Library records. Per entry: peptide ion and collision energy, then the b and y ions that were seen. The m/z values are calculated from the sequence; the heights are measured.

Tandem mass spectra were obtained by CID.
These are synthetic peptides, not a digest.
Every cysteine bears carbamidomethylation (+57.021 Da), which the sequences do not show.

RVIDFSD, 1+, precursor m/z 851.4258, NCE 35
256.1768 10 b2
369.2609 40 b3
484.2878 999 b4
596.2562 20 y5
631.3562 80 b5
718.3882 180 b6

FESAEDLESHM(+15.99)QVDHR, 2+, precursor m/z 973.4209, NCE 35
312.1779 472 y2
427.2048 55 y3
526.2732 111 y4
634.2960 55 y10 2+
646.7586 55 b11 2+
654.3318 28 y5
679.2570 28 b6
691.8095 55 y11 2+
756.3308 83 y12 2+
760.3221 83 b13 2+
801.3672 139 y6
817.8356 28 b14 2+
835.3654 305 y14 2+
921.3836 55 b8
938.4261 194 y7
1008.4156 83 b9
1025.4581 278 y8
1145.4746 83 b10
1154.5007 111 y9
1267.5848 194 y10
1382.6117 111 y11
1519.6370 194 b13
1634.6639 999 b14
1771.7228 55 b15

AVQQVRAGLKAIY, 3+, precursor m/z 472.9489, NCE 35
171.1128 80 b2
182.0812 60 y1
299.1714 30 b3
341.7034 60 b6 2+
368.2236 10 y7 2+
377.2219 20 b7 2+
405.7327 10 b8 2+
427.2299 20 b4
446.2742 60 y8 2+
495.8084 60 y9 2+
526.2984 20 b5
559.8376 160 y10 2+
561.8408 20 b11 2+
607.3813 10 y5
618.3828 260 b12 2+
623.8669 999 y11 2+
664.4028 20 y6
673.4012 30 y12 2+
735.4399 40 y7

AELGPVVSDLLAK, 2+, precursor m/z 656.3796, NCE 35
201.0870 40 b2
218.1499 20 y2
314.1711 60 b3
331.2340 20 y3
371.1925 90 b4
444.3181 20 y4
471.2870 320 y9 2+
499.7977 60 y10 2+
556.3397 999 y11 2+
559.3450 50 y5
567.3137 80 b6
620.8610 40 y12 2+
646.3770 200 y6
666.3821 50 b7
745.4454 200 y7
753.4141 20 b8
844.5139 30 y8
868.4411 10 b9
941.5666 519 y9
981.5251 20 b10
998.5881 440 y10
1094.6093 40 b11
1111.6721 120 y11
1165.6464 40 b12

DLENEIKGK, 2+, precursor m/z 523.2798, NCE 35
204.1343 239 y2
229.1183 333 b2
332.2292 198 y3
344.7030 31 y6 2+
358.1609 104 b3
409.2243 364 y7 2+
445.3133 333 y4
465.7664 999 y8 2+
472.2038 52 b4
574.3559 166 y5
601.2464 270 b5
688.3988 833 y6
714.3304 135 b6
817.4414 801 y7
842.4254 10 b7
899.4469 62 b8

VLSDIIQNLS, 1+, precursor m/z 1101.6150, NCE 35
415.2187 10 b4
461.2354 30 y4
528.3028 60 b5
574.3195 40 y5
641.3868 110 b6
687.4036 10 y6
769.4454 140 b7
883.4883 220 b8
889.4625 20 y8
996.5724 999 b9
1002.5466 10 y9

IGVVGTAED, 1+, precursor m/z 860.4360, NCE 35
270.1812 24 b3
334.1245 37 y3
369.2496 73 b4
426.2711 37 b5
435.1722 61 y4
492.1936 329 y5
527.3188 146 b6
591.2620 877 y6
598.3559 500 b7
690.3304 195 y7
727.3985 999 b8
747.3519 73 y8

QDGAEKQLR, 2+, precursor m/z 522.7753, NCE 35
175.1190 652 y1
244.0928 87 b2
288.2030 434 y2
337.2032 304 y5 2+
372.7218 304 y6 2+
379.1774 174 b7 2+
416.2616 608 y3
435.7194 87 b8 2+
458.7460 43 y8 2+
501.1940 782 b5
544.3566 999 y4
629.2889 130 b6
673.3992 174 y5
744.4363 87 y6
757.3475 43 b7
870.4316 304 b8

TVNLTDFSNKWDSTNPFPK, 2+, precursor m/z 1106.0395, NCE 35
315.1663 30 b3
391.2340 40 y3
428.2504 170 b4
488.2867 410 y4
529.2980 50 b5
546.2615 50 y9 2+
560.7853 30 b10 2+
602.3297 170 y5
610.3090 60 y10 2+
644.3250 80 b6
653.8250 30 b11 2+
667.3304 50 y11 2+
703.3774 90 y6
710.8464 50 y12 2+
711.3384 70 b12 2+
754.8544 20 b13 2+
784.3806 150 y13 2+
790.4094 919 y7
791.3934 539 b7
805.3783 30 b14 2+
841.8941 80 y14 2+
862.3997 70 b15 2+
878.4254 90 b8
892.4179 210 y15 2+
905.4363 420 y8
910.9261 60 b16 2+
948.9600 120 y16 2+
984.4603 829 b17 2+
992.4683 60 b9
1005.9814 380 y17 2+
1032.9867 120 b18 2+
1055.5156 130 y18 2+
1091.5156 669 y9
1120.5634 50 b10
1219.6106 230 y10
1306.6426 230 b11
1333.6536 260 y11
1420.6855 500 y12
1421.6696 999 b12
1508.7015 30 b13
1567.7540 599 y13
1609.7493 70 b14
1682.7809 280 y14
1723.7922 270 b15
1783.8286 210 y15
1820.8450 10 b16
1896.9126 20 y16
1967.9133 190 b17

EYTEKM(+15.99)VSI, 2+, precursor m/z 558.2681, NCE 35
219.1339 999 y2
293.1132 166 b2
318.2024 67 y3
394.1609 67 b3
399.6706 33 b6 2+
412.2151 316 y7 2+
449.2048 67 b7 2+
465.2378 100 y4
492.7208 599 b8 2+
493.7468 300 y8 2+
523.2035 100 b4
593.3327 483 y5
651.2985 33 b5
722.3753 266 y6
798.3339 50 b6
823.4230 566 y7
897.4022 633 b7
984.4343 250 b8

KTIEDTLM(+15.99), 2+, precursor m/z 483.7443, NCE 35
166.0532 390 y1
230.1499 30 b2
279.1373 100 y2
343.2340 90 b3
380.1850 120 y3
401.2213 20 b7 2+
472.2766 200 b4
495.2119 110 y4
587.3035 150 b5
624.2545 110 y5
688.3512 90 b6
737.3386 40 y6
801.4352 999 b7

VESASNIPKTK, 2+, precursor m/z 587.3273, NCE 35
229.1183 100 b2
248.1605 40 y2
316.1503 40 b3
376.2554 20 y3
394.2372 30 y7 2+
429.7558 60 y8 2+
473.3082 999 y4
474.2195 90 b5
514.2745 20 b10 2+
537.7931 110 y10 2+
700.4352 80 y6
701.3464 160 b7
787.4672 170 y7
798.3992 10 b8
858.5043 80 y8
945.5364 340 y9
1027.5419 50 b10
1074.5790 10 y10

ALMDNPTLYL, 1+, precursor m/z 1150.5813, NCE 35
408.2493 20 y3
545.2388 20 b5
606.3497 220 y5
642.2916 10 b6
720.3926 30 y6
743.3392 90 b7
835.4196 30 y7
856.4233 969 b8
966.4601 40 y8
1019.4866 999 b9